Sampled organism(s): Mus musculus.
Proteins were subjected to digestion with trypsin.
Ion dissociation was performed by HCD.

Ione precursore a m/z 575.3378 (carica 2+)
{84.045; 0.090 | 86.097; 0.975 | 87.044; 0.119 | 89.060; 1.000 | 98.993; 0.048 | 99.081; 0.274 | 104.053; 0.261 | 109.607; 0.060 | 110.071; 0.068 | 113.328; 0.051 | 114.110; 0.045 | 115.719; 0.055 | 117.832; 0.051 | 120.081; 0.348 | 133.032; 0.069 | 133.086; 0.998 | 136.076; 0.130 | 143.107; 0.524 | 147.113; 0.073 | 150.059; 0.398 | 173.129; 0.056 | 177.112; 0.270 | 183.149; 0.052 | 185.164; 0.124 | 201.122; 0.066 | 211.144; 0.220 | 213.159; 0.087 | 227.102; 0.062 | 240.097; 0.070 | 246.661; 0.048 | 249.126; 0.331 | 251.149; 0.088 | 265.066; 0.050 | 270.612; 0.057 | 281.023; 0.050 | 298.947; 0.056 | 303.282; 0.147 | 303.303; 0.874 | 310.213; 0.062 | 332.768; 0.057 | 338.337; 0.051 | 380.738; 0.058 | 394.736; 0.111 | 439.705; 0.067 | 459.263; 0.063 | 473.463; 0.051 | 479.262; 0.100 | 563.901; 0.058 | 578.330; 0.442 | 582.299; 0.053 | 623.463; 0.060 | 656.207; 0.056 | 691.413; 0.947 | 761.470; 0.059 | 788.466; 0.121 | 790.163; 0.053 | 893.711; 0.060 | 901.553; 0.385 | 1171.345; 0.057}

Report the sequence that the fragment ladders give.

Precursor at m/z 575.3378 and 2+, hence neutral mass 1148.661 Da.

y series from the C-terminal end, starting value H2O + H+ (19.018):
y1 150.059: +131.041 = M
y2 249.126: +99.067 = V
y4 459.263: +210.137 = possibly L/I + P
MH+ - last y ion: 690.41 = a gap that this step does not resolve

b series from the N-terminal end, starting value H+ (1.007):
b2 251.149: +250.142 = possibly H + L/I
b4 479.262: +228.113 = possibly D + L/I, or E + V, or M + P
b5 578.330: +99.068 = V
b6 691.413: +113.083 = L/I
b7 788.466: +97.053 = P
b8 901.553: +113.087 = L/I
MH+ - H2O - last b ion: 230.10 = possibly E + T, or M + V

From these steps alone: (250.142 Da)(228.113 Da)VLPLVM. Each L may be isoleucine.

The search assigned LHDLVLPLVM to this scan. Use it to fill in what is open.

LH weighs 250.143, for the gap of 250.142.
DL weighs 228.111, for the gap of 228.113.
Peptide mass: 1148.663 Da (calculated).

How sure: 99%
Marked peaks: 150.059 y1; 249.126 y2; 459.263 y4; 251.149 b2; 479.262 b4; 578.330 b5; 691.413 b6; 788.466 b7; 394.736 b7 2+; 901.553 b8; 310.213 internal-VLP; 86.097 immonium L/I; 104.053 immonium M; 110.071 immonium H